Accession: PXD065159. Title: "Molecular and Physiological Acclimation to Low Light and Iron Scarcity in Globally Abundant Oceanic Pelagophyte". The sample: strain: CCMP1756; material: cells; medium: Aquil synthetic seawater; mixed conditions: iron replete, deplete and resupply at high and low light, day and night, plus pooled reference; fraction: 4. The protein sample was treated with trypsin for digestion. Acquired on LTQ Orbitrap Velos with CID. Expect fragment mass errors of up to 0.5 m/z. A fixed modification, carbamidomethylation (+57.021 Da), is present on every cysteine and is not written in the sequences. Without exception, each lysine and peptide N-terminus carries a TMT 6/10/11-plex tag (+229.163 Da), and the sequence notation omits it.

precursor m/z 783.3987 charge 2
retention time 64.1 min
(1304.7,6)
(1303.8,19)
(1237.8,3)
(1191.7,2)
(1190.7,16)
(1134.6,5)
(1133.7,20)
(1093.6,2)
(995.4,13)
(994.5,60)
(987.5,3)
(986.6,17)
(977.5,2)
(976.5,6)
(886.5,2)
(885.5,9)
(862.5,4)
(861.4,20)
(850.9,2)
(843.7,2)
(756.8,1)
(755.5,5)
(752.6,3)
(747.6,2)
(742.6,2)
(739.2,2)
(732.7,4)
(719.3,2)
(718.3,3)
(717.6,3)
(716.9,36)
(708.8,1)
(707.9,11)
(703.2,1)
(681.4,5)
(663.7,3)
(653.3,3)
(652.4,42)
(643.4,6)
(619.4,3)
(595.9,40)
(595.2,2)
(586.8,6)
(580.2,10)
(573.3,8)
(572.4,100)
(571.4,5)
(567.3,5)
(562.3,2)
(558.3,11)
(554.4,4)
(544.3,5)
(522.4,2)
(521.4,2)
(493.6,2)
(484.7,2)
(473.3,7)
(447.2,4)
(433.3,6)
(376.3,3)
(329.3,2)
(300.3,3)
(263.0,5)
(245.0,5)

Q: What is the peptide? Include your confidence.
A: VGSVPTDTFGLED
Assignment confidence: confident, 99%
Alternative assignments: none

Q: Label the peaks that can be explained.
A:
263.0: y2
376.3: y3
433.3: y4
580.2: y5
681.4: y6
994.5: y9
329.3: b1
473.3: b3
572.4: b4
885.5: b7
986.6: b8
1133.7: b9
1190.7: b10
1303.8: b11
976.5: y9-H2O
554.4: b4-H2O
752.6: b6-H2O
544.3: a4
573.3: b4 iso1
886.5: b7 iso1
977.5: y9-H2O iso1
987.5: b8 iso1
995.4: y9 iso1
1134.6: b9 iso1
1191.7: b10 iso1
1304.7: b11 iso1